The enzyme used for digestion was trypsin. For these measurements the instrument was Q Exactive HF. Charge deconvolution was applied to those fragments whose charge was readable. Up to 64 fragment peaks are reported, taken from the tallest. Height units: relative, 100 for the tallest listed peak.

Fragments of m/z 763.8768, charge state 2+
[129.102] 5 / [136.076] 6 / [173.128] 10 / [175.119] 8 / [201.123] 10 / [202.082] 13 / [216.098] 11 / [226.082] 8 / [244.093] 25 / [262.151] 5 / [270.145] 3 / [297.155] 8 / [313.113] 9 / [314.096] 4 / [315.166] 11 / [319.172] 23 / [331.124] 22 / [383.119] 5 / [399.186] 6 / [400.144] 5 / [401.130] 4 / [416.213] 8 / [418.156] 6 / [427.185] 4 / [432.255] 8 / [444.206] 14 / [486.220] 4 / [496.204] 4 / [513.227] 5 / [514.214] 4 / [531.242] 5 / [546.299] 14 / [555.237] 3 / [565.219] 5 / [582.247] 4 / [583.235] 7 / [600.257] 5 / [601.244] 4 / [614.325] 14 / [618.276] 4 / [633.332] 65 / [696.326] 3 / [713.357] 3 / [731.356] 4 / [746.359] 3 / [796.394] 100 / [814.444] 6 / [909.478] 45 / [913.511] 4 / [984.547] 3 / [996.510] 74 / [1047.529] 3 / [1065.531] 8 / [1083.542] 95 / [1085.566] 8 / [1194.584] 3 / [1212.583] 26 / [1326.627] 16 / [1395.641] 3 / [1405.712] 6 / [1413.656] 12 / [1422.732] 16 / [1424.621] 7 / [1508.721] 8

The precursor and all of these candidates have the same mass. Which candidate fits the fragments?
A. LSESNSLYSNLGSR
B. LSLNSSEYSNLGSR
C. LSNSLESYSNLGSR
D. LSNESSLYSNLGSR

Answer: D
Ion matches (b and y): 15 for A, 11 for B, 13 for C and 19 for D.

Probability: 99%
What each peak is: y7 796.394 | y10 1083.542 | y9 996.510 | y6 633.332 | y8 909.478 | y11 1212.583 | internal-NE 244.093 | y3 319.172 | internal-SNE 331.124 | y12 1326.627 | b4 444.206 | y5 546.299 | internal-SN 202.082 | y13 1413.656 | b3 315.166 | internal-NE-CO 216.098 | a2 173.128 | b2 201.123 | internal-SNE-H2O 313.113 | y10-H2O 1065.531 | b3-H2O 297.155 | y4 432.255 | a4 416.213 | internal-NE-H2O 226.082 | y1 175.119 | immonium Y 136.076 | internal-SNES 418.156 | b5-H2O 513.227 | b5 531.242 | b6-H2O 600.257 | y2 262.151 | b7 731.356 | b6 618.276 | b4-NH3 427.185 | b5-NH3 514.214 | b6-NH3 601.244 | y11-H2O 1194.584 | y13-H2O 1395.641